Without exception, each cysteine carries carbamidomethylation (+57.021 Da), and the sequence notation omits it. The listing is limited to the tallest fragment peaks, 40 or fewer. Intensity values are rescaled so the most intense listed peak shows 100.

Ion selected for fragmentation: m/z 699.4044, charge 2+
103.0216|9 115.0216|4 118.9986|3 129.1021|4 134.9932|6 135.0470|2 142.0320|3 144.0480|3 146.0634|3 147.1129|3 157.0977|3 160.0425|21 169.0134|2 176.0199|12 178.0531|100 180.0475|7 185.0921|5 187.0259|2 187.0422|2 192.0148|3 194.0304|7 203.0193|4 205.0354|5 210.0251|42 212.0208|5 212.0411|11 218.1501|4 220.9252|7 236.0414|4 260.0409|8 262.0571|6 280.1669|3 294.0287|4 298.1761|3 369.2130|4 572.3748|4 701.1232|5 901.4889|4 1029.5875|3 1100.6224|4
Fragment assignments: 147.1129: y_1, 218.1501: y_2, 572.3748: y_6, 901.4889: y_9, 1029.5875: y_10, 1100.6224: y_11, 185.0921: b_2, 298.1761: b_3, 369.2130: b_4, 129.1021: y_1-H2O, 280.1669: b_3-H2O, 157.0977: a_2
Best candidate: SPIAKDVDIGALAK, probability 90%
Modified residues: none
Formula: C62H108N16O20
Monoisotopic mass: 1396.7926 Da
Precursor mass error: +1.2 ppm
Share of listed intensity explained: 13%
Cleavages seen: 7 of 13
Neutral mass: 1396.794 Da
Order taken from the database: S1-P2, D6-D8, I9-L12

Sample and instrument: Organism: Arabidopsis thaliana. The sample: material: seedlings; medium: liquid GM medium; extract: GFP-Trap pull-down eluate. Digested with trypsin. Note that the data were acquired on Q Exactive with HCD fragmentation.